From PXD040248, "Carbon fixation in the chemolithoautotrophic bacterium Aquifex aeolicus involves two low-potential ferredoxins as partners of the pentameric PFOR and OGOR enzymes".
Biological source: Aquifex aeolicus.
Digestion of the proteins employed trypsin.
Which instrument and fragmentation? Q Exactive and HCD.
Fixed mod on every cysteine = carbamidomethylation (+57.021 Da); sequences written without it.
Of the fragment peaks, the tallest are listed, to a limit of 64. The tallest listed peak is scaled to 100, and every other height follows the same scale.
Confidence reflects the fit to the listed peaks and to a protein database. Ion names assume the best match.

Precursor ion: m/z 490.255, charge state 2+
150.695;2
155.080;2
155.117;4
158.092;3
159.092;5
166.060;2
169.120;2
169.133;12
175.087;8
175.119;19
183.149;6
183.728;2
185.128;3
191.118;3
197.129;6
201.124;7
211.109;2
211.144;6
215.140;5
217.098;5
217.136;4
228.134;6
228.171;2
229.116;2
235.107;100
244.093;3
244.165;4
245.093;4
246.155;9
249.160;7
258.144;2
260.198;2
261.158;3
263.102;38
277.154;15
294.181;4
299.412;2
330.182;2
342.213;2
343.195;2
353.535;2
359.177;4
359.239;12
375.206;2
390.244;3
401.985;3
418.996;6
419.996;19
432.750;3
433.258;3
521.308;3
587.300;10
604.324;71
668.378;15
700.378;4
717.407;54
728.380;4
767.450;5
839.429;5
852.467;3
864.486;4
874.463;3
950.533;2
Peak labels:
175.119  y1
246.155  y2
359.239  y3
604.324  y5
717.407  y6
864.486  y7
263.102  b2
158.092  y1-NH3
342.213  y3-NH3
587.300  y5-NH3
700.378  y6-NH3
245.093  b2-H2O
235.107  a2
185.128  int LA
228.134  int LN
261.158  int FL
359.177  int LNM
Putative peptide: DFLNMLAR (high, 99%)
Chemical formula: C43H70N12O12S
Calculated monoisotopic mass: 978.4957 Da
Share of listed intensity explained: 62%
From protein: Myo-inositol-1-phosphate synthase GAPDH-like domain-containing protein (aq_1763, O67641)
Observed mass: 978.495 Da
Cleavage: one end was not made by the enzyme